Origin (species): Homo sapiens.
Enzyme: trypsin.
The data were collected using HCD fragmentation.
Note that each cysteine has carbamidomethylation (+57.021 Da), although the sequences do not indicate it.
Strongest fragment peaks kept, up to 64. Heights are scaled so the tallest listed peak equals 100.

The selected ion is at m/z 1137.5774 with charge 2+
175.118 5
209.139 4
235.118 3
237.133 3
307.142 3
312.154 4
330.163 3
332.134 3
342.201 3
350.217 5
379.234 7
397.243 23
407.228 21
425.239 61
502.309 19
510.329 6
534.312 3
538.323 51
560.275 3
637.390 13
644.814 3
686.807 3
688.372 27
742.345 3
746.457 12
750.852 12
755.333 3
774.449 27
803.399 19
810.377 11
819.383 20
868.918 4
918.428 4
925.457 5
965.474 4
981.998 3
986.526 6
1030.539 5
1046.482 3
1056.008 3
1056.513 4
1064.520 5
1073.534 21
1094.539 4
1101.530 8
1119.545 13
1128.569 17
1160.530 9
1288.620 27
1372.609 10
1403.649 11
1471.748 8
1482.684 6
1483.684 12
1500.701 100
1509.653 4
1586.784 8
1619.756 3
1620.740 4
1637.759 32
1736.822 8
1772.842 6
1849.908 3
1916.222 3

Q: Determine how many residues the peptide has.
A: 20 residues.

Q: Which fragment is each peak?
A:
y4: 502.309
y6: 688.372
y7: 803.399
y8: 918.428
y9: 1046.482
y10: 1160.530
y11: 1288.620
y11++: 644.814
y12: 1403.649
y13: 1500.701
y13++: 750.852
y14: 1637.759
y14++: 819.383
y15: 1736.822
y15++: 868.918
y16: 1849.908
y16++: 925.457
y17++: 981.998
b3: 312.154
b4: 425.239
b5: 538.323
b6: 637.390
b7: 774.449
b9: 986.526
b13: 1471.748
b14: 1586.784
b16: 1772.842
b19++: 1064.520
y13-H2O: 1482.684
y13-NH3: 1483.684
y13-NH3++: 742.345
y14-H2O: 1619.756
y14-NH3: 1620.740
y14-H2O++: 810.377
b4-H2O: 407.228
b19-NH3++: 1056.008
a4: 397.243
a5: 510.329
a7: 746.457
precursor-H2O++: 1128.569
int(VH-CO): 209.139
int(HP): 235.118
int(VH): 237.133
int(LVH): 350.217
b19-NH3++ isotope: 1056.513

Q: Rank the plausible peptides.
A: [-17.0265]-QLSILVHPDKNQDDADRAQK 0.99

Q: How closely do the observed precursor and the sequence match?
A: The calculated m/z equals 1137.5773; accordingly, the error equals +0.1 ppm.